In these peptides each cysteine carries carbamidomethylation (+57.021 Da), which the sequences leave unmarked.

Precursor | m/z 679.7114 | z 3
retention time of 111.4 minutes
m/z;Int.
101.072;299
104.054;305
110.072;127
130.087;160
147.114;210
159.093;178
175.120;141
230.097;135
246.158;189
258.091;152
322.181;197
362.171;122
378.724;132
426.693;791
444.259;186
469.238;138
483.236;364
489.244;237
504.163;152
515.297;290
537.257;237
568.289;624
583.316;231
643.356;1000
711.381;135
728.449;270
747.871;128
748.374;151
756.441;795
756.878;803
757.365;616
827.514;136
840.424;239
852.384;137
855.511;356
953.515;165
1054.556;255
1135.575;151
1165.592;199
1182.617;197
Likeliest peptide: RSTVAQLVQTLEQHDALK (confident, 99%)
Modifications: none | Mass error: +5.4 ppm | Cleavages seen: 10 of 17 | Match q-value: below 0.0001 | Species: Candida albicans | Residues whose order the peaks leave open: R1-V4, Q13-L17
Fragment ions: 101.072 (immonium Q), 110.072 (immonium H), 130.087 (y1-NH3), 147.114 (y1), 322.181 (b6++), 378.724 (b7++), 444.259 (b4), 515.297 (b5), 643.356 (b6), 711.381 (y6), 728.449 (a7), 756.441 (b7), 827.514 (a8), 840.424 (y7), 855.511 (b8), 953.515 (y8), 1054.556 (y9), 1165.592 (y10-NH3), 1182.617 (y10)
Likely also present: RGEGHWEILGIMPCMDPPRDDTAATVNEAR, 5+, precursor 679.72. Ions: 175.120 (y1), 246.158 (y2), 489.244 (y4), 537.257 (b5), 852.384 (b7), 1135.575 (b10)

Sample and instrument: The origin of the sample is Candida albicans. Sample conditions: material: isolated mitochondria; extract: FASP trypsin digest. Protease for the digest: trypsin. Acquisition details: instrument LTQ Orbitrap Elite, fragmentation HCD.